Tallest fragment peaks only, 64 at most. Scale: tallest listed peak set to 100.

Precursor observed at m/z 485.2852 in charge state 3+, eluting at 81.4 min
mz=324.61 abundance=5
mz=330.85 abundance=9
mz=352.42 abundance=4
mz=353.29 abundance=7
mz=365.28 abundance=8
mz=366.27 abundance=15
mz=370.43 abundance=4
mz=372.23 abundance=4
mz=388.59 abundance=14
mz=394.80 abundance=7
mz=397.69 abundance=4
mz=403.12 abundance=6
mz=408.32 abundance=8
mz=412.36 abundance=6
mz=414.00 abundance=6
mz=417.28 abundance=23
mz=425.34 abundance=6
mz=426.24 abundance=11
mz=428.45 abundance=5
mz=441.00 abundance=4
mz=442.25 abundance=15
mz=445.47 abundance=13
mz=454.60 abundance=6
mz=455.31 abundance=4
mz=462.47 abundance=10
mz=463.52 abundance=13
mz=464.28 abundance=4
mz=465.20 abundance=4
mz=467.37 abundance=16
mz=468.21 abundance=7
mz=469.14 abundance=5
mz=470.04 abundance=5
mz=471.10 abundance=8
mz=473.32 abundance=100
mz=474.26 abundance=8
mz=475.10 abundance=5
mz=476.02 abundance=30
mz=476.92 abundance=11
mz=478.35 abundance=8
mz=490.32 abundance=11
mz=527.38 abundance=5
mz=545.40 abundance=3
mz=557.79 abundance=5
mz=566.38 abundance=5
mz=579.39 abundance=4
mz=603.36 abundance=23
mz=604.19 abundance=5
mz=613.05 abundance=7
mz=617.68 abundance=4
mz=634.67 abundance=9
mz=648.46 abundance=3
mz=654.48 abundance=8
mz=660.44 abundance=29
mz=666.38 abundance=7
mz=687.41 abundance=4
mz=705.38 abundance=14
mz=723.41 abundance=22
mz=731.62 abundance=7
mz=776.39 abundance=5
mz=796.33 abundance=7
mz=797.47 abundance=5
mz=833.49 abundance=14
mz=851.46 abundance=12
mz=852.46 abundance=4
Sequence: KITFIGAGSTIFAK 0.99
Calculated monoisotopic mass: 1452.8341 Da | Cleavages seen: 8 of 13 | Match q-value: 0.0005 | Protein match: Alpha-galactosidase (melA, O34645) | Residues: 3-16 | Species: Bacillus subtilis
Assigned peaks: b6++ at 330.85 | y3 at 365.28 | b7++ at 366.27 | b8++ at 394.80 | y9-H2O++ at 417.28 | y9++ at 426.24 | b4-NH3 at 473.32 | b4-NH3 M+1 at 474.26 | y4 at 478.35 | b4 at 490.32 | y5 at 579.39 | b5 at 603.36 | b5 M+1 at 604.19 | b6 at 660.44 | y6 at 666.38 | y7-H2O at 705.38 | y7 at 723.41 | y9-H2O at 833.49 | y9 at 851.46 | y9 M+1 at 852.46

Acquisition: Sample organism: Bacillus subtilis subsp. subtilis str. 168. Experimental condition: strain: 168 trp+; material: cells; extract: Lys-C digest; method: LTQ Orbitrap Elite, CID. Fragment ions were generated by CID. Fragments were measured at unit resolution, so match them within 0.5 m/z.